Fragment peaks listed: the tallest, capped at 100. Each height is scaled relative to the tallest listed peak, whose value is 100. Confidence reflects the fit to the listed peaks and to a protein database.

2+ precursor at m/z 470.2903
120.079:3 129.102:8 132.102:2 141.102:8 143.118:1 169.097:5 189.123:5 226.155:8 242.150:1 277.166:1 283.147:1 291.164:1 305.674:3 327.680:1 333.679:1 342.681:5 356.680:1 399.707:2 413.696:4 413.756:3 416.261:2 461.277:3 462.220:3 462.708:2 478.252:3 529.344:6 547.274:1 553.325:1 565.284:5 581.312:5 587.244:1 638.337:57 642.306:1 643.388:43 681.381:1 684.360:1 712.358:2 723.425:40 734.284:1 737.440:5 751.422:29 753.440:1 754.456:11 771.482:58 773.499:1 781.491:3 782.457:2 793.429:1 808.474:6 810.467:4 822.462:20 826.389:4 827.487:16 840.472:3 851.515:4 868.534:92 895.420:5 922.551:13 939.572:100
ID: APKNLRGAL, 0.99
Elemental formula: C41H74N14O11; Error: -0.1 ppm; Protein: Solute carrier family 2, facilitated glucose transporter member 5 (SLC2A5, P22732); Location: 154-162; Species: Homo sapiens; Measured neutral mass: 938.566 Da
Peak labels: 939.572 = p+, 868.534 = y8+, 771.482 = y7+, 643.388 = y6+, 754.456 = y7-NH3+, 141.102 = a2+, 529.344 = y5+, 808.474 = b8+, 737.440 = b7+, 169.097 = b2+, 851.515 = y8-NH3+, 416.261 = y4+, 132.102 = y1+, 242.150 = y3-H2O+

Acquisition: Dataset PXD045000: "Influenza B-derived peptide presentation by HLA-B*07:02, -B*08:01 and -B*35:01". The analysed material came from Homo sapiens. Conditions of this sample: strain: C1R.B*07:02; material: B-lymphoblastoid cells; genotype: transfected with HLA-B*07:02; treatment: uninfected; extract: HLA class I peptides immunopurified with W6/32 antibody; fraction: pool 2. These are peptides measured without any protease digest. Tandem mass spectra were obtained on Q Exactive.